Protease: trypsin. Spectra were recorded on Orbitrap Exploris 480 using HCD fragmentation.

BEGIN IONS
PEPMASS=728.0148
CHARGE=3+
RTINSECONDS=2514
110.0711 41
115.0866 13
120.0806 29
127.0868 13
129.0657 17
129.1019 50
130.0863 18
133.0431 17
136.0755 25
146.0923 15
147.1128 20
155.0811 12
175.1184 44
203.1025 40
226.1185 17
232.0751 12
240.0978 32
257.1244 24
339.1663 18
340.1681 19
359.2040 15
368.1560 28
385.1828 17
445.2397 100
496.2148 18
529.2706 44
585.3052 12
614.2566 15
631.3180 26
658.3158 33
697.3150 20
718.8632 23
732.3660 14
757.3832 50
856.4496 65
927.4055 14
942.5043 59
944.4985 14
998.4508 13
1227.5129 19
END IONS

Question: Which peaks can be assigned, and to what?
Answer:
y1 +R 175.1184
y4 +PEQ 529.2706
y5 +E 658.3158
y6 +V 757.3832
y7 +V 856.4496
b2 +PQ 226.1185
b7 697.3150
b9 +TE 927.4055
b10 +A 998.4508
b12 +ND 1227.5129

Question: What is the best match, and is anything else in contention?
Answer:
- PQAAEAETEANDVVVEPEQR [0.99]

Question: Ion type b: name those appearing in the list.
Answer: b2, b7, b9, b10 and b12.

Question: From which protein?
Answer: Uncharacterized protein (HID58_063336, A0ABQ8A3Z2, Brassica napus), residues 77 to 96; the same sequence is also encoded elsewhere (other genes: 3).

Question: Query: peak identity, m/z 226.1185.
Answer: The annotation at m/z 226.1185 is b2, which stands for the first 2 residues (PQ), charge 1+.

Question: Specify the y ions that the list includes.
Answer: y1, y4, y5, y6 and y7.